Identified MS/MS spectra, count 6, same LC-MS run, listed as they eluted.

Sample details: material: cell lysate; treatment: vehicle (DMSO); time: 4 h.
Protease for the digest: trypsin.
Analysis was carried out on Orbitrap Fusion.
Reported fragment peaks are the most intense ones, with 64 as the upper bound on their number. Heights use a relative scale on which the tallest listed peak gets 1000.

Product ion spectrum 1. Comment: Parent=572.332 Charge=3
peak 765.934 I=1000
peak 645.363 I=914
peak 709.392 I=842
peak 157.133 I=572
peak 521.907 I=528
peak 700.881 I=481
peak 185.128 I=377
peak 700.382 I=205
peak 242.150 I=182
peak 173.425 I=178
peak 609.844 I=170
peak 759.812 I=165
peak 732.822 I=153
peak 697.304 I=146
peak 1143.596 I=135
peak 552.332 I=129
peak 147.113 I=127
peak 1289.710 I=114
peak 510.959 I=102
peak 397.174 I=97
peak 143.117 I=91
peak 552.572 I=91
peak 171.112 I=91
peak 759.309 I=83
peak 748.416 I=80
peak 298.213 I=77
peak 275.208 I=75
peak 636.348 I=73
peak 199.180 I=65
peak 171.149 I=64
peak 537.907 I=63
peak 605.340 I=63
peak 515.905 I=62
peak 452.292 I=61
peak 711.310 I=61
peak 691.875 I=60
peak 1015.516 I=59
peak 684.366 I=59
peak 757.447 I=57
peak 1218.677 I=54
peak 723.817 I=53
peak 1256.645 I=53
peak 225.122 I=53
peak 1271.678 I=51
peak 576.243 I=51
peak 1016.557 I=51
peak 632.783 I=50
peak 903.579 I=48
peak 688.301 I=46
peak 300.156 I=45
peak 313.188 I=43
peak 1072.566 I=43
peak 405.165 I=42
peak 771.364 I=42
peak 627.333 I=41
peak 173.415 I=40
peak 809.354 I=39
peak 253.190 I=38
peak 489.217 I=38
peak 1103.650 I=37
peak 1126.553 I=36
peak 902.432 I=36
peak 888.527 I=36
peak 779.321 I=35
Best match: ALLQADAEYRPVLKK, 0.99
Organism: [Clostridium] asparagiforme
Fragment ions:
y1: 147.113
y2: 275.208
y7: 903.579
y7 2+: 452.292
y9: 1103.650
y9 2+: 552.332
y10: 1218.677
y10 2+: 609.844
y11: 1289.710
y11 2+: 645.363
y12 2+: 709.392
y13 2+: 765.934
y13 3+: 510.959
b2: 185.128
b3: 298.213
y12-H2O 2+: 700.382
y12-NH3 2+: 700.881
a2: 157.133
int. LQ: 242.150
int. LQA: 313.188

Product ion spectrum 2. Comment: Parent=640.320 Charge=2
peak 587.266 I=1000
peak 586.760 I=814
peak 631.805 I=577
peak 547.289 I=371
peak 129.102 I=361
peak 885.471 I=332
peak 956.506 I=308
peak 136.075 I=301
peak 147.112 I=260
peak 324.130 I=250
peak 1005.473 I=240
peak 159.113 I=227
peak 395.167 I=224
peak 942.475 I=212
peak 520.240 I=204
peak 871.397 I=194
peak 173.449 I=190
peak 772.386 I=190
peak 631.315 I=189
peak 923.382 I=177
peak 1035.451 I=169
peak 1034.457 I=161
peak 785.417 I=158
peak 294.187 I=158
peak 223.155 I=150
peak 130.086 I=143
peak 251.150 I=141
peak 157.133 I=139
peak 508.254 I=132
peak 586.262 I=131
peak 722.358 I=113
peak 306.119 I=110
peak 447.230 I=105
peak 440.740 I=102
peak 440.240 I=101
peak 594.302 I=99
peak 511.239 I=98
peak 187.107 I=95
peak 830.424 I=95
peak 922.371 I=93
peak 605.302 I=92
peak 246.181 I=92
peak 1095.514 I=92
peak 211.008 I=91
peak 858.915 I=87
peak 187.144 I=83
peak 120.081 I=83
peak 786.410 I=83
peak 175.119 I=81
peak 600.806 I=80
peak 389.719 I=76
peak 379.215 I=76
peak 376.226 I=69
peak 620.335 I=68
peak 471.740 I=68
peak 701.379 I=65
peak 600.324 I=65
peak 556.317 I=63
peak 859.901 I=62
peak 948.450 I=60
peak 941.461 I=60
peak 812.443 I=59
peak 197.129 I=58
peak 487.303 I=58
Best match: ADHALSEFYVK, 0.99
Organism: Enterocloster hominis
Fragment ions:
y1: 147.112
y2: 246.181
y4: 556.317
y6: 772.386
y7: 885.471
y8: 956.506
y9 2+: 547.289
b3: 324.130
b4: 395.167
b5: 508.254
b8: 871.397
b9: 1034.457
y1-H2O: 129.102
y1-NH3: 130.086
b3-H2O: 306.119
parent-H2O 2+: 631.315
parent-NH3 2+: 631.805
imm. F: 120.081
imm. Y: 136.075

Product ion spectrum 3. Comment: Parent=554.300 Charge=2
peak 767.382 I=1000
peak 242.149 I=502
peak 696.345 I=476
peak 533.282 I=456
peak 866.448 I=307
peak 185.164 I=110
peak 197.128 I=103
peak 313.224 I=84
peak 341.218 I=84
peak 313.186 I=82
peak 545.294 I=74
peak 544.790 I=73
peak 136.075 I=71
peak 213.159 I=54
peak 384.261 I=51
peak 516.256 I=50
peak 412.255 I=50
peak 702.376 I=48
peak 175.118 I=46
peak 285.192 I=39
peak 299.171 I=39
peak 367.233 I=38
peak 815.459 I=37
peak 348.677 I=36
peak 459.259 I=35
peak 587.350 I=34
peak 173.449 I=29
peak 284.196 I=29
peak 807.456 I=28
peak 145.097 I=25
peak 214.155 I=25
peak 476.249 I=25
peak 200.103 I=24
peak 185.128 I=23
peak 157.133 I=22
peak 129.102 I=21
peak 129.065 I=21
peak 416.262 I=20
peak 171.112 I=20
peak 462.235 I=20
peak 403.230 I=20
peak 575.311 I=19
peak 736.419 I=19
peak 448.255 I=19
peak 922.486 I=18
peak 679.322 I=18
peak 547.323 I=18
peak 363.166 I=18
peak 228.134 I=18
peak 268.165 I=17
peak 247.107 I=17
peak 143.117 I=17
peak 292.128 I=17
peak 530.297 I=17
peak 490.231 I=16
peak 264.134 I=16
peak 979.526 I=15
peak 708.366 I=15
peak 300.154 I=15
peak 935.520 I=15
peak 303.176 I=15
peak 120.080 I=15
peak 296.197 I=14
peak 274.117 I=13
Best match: GALVAYPNFR, 0.99
Organism: Enterocloster hominis
Fragment ions:
y1: 175.118
y4: 533.282
y5: 696.345
y5 2+: 348.677
y6: 767.382
y7: 866.448
y8: 979.526
b2: 129.065
b3: 242.149
b4: 341.218
b5: 412.255
y4-NH3: 516.256
y5-NH3: 679.322
a3: 214.155
a4: 313.224
a5: 384.261
parent-H2O 2+: 545.294
int. VA-CO: 143.117
int. AL-CO: 157.133
int. VA: 171.112
int. AL: 185.128
int. LV-CO: 185.164
int. LV: 213.159
int. ALV: 284.196
imm. F: 120.080
imm. Y: 136.075
Probably mixed in: QYLDALVER (2+), giving b2 292.128, y3 403.230, y5 587.350, y6 702.376, y7 815.459

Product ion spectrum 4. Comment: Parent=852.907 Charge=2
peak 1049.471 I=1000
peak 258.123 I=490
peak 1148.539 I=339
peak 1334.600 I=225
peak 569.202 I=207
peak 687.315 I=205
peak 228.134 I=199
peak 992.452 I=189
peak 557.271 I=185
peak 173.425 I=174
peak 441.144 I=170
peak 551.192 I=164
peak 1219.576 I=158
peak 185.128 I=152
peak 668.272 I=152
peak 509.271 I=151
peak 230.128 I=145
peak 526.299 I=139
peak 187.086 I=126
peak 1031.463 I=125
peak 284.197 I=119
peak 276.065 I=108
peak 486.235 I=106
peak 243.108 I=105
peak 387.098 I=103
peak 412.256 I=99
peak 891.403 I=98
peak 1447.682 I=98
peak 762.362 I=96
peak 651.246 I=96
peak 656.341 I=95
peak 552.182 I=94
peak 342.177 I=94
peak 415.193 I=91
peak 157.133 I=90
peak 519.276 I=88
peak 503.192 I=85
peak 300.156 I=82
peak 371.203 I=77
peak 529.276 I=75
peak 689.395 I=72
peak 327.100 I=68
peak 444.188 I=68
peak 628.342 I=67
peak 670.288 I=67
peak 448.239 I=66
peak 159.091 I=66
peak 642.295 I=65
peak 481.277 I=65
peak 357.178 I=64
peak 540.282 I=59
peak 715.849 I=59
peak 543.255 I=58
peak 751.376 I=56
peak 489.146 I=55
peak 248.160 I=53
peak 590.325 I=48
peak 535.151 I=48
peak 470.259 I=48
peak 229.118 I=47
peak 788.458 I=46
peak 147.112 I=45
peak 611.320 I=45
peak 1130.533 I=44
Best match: AWLDAVGTENEAAETK, 0.99
Organism: Enterocloster citroniae
Fragment ions:
y1: 147.112
y2: 248.160
y4: 448.239
y5: 519.276
y7: 762.362
y8: 891.403
y9: 992.452
y10: 1049.471
y11: 1148.539
y12: 1219.576
y13: 1334.600
y14: 1447.682
b2: 258.123
b3: 371.203
b4: 486.235
b5: 557.271
b6: 656.341
y10-H2O: 1031.463
y11-H2O: 1130.533
a2: 230.128
a5: 529.276
a6: 628.342
int. AVG: 228.134
int. LD: 229.118
int. LDA: 300.156
int. WLD: 415.193
imm. W: 159.091

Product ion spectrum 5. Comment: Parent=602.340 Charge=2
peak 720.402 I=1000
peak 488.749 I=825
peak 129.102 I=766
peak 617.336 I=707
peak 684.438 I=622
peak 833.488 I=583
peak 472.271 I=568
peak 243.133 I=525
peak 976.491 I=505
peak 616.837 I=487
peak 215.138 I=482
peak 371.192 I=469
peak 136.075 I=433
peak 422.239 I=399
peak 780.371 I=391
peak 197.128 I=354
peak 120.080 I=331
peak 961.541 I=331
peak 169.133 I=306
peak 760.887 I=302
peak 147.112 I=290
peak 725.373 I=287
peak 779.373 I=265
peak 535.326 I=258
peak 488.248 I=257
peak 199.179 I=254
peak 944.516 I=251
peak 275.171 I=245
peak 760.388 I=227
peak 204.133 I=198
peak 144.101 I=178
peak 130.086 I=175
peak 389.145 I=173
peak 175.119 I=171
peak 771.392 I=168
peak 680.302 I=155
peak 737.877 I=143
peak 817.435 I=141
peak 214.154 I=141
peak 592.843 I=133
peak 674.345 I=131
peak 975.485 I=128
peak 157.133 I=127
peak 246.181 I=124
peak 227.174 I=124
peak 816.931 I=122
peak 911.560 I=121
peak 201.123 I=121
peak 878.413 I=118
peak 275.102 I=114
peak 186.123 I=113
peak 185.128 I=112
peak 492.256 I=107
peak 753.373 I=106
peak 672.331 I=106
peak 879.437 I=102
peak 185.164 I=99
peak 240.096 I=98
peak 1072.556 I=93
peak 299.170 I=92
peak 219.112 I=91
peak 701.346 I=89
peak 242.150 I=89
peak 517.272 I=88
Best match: LEQIGQIFAGK, 0.99
Fragment ions:
y1: 147.112
y2: 204.133
y3: 275.171
y4: 422.239
y5: 535.326
y7: 720.402
y8: 833.488
y9: 961.541
b2: 243.133
b3: 371.192
y1-H2O: 129.102
y1-NH3: 130.086
y2-H2O: 186.123
y9-NH3: 944.516
a2: 215.138
int. QIG: 299.170
imm. F: 120.080

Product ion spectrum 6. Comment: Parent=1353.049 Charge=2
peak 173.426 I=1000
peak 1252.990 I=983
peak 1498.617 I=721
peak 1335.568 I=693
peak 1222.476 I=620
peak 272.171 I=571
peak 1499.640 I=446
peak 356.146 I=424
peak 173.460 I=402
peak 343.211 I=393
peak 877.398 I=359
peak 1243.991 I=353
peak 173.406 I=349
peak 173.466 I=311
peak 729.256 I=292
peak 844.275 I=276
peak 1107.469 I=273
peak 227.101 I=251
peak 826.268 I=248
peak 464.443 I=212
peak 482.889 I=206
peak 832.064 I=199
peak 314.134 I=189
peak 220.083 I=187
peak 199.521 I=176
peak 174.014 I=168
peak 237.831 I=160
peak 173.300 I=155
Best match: LSPEEEEDDYYLDDDFEEEAPR, 0.90
Organism: Enterocloster hominis
Fragment ions:
y2: 272.171
y3: 343.211
y7: 877.398
y9: 1107.469
y10: 1222.476
y11: 1335.568
y12: 1498.617
y20 2+: 1252.990
y20-H2O 2+: 1243.991
int. PE: 227.101
int. SPE: 314.134
int. PEE: 356.146
int. PEEEED: 729.256